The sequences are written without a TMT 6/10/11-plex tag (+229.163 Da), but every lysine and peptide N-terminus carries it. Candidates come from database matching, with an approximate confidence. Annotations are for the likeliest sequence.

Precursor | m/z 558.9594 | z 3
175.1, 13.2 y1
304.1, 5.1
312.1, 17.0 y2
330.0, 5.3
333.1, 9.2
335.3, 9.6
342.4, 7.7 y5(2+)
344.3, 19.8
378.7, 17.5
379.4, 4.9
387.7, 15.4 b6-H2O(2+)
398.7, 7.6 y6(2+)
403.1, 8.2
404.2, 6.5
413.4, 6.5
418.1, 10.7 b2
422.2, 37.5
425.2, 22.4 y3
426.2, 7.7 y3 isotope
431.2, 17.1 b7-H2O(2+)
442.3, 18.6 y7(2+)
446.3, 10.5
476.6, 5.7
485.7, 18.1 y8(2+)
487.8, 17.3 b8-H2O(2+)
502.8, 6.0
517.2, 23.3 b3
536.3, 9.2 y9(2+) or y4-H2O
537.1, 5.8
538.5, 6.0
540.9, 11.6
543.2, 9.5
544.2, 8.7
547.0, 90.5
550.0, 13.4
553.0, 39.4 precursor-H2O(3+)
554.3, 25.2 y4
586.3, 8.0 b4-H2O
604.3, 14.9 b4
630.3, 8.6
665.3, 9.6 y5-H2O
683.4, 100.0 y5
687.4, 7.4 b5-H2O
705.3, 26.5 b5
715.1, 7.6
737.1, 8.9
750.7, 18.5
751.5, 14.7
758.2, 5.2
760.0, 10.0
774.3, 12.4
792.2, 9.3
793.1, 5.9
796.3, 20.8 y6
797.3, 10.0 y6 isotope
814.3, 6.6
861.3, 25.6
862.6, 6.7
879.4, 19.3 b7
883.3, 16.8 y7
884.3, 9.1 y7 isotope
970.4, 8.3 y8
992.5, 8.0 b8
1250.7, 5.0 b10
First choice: GMVSTSSLEELHR
Assignment confidence: 0.99
PTMs: only the fixed ones
Elemental formula: C67[13C]4H120N19[15N]O24S
Calculated monoisotopic mass: 1673.8610 Da
Cleavages seen: 11 of 12
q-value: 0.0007
Source protein: MLX-interacting protein (MLXIP, Q9HAP2)
Protein positions: 850-862
Order not fixed by the main ion series: G1-M2

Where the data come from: The sample originates from Homo sapiens. Sample details: material: nuclear lysate; extract: streptavidin enrichment of biotin-tagged chromatin proteins. The digest was prepared with trypsin. The measurements used LTQ Orbitrap as the mass spectrometer and CID for fragmentation. Expect fragment mass errors of up to 0.5 m/z.